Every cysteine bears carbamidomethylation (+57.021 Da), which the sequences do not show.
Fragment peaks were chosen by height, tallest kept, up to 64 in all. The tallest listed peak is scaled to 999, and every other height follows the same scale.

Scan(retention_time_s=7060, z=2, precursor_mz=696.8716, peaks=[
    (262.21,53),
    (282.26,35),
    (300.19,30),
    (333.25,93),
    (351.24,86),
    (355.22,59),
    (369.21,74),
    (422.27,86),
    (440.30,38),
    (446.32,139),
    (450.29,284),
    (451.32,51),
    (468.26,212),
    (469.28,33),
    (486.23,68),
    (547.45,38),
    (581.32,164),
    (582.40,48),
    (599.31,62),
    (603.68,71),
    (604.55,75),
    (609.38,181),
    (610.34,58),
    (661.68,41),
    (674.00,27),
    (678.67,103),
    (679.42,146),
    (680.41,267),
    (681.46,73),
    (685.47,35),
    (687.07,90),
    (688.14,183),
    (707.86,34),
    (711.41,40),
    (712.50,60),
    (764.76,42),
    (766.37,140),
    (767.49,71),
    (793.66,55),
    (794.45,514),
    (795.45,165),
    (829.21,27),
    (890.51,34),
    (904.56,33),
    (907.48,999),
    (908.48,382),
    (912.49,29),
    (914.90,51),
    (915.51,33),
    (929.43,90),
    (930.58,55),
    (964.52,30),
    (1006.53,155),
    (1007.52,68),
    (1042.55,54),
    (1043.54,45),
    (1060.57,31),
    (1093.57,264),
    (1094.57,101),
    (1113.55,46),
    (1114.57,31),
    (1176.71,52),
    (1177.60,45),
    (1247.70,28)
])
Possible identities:
* EGLSVLNAYLADK (high, 99%)
Formula: C62H101N15O21 | Precursor error: -0.7 ppm | Intensity explained: 71% | Order taken from the database: E1-L3, D12-K13
Assignments: 907.48 = y8; 794.45 = y7; 908.48 = y8 M+1; 680.41 = y6; 1093.57 = y10; 468.26 = b5-H2O; 688.14 = p-H2O^2; 609.38 = y5; 795.45 = y7 M+1; 581.32 = b6-H2O; 1006.53 = y9; 766.37 = b8-H2O; 446.32 = y4; 1094.57 = y10 M+1; 333.25 = y3; 929.43 = b9-H2O; 369.21 = b4-H2O; 681.46 = y6 M+1; 486.23 = b5; 1007.52 = y9 M+1; 599.31 = b6; 610.34 = y5 M+1; 1042.55 = b10-H2O; 262.21 = y2; 582.40 = b6-H2O M+1; 1113.55 = b11-H2O; 547.45 = y10^2; 685.47 = a7; 282.26 = b3-H2O; 890.51 = y8-NH3; 1060.57 = b10; 300.19 = b3

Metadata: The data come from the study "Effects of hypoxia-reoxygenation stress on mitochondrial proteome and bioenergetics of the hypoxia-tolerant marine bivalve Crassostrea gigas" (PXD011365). The sample was prepared from Magallana gigas. Proteins were subjected to digestion with trypsin. Ions fragmented via CID. MS2 resolution: low (0.5 m/z tolerance).